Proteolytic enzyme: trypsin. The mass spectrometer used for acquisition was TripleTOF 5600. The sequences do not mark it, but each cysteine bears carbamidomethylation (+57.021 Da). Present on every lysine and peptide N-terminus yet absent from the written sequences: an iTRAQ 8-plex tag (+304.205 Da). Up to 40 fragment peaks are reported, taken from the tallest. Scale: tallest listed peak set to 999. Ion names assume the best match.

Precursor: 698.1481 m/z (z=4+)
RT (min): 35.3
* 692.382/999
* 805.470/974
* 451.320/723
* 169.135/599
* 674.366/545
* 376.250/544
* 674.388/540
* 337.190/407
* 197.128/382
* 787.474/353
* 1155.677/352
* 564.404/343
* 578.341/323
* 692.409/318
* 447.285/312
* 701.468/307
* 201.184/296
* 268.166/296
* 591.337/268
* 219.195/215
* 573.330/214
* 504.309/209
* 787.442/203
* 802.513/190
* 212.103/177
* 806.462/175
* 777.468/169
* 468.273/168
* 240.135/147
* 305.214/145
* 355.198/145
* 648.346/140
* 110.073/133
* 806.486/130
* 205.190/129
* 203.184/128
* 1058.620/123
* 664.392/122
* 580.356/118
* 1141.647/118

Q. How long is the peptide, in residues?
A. A total of 23 residues.

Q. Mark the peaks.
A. {"y1": 451.320, "y2": 564.404, "y3": 701.468, "y4": 802.513, "y7": 1058.620, "y8": 1155.677, "y8++": 578.341, "y14+++": 573.330, "b1": 376.250, "b2": 447.285, "b3": 504.309, "b4": 591.337, "b5": 692.382, "b6": 805.470, "b5-H2O": 674.388, "b6-H2O": 787.474, "b10-H2O": 1141.647, "a5": 664.392, "internal-PV-CO": 169.135, "internal-PV": 197.128, "internal-PVA": 268.166, "internal-PVAS": 355.198, "immonium H": 110.073, "cleaved tag": 305.214}

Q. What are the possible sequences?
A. AAGSTIPVASVATGFPAGQTHLK (99%)

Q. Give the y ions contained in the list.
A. y1, y2, y3, y4, y7, y8 and y14.

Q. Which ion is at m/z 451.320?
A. The signal at m/z 451.320 corresponds to y1, namely the last residue (K), charge 1+.

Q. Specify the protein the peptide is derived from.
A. deoxyribose-phosphate aldolase (DERA, A0ABI7Z4I7), residues 201 to 223.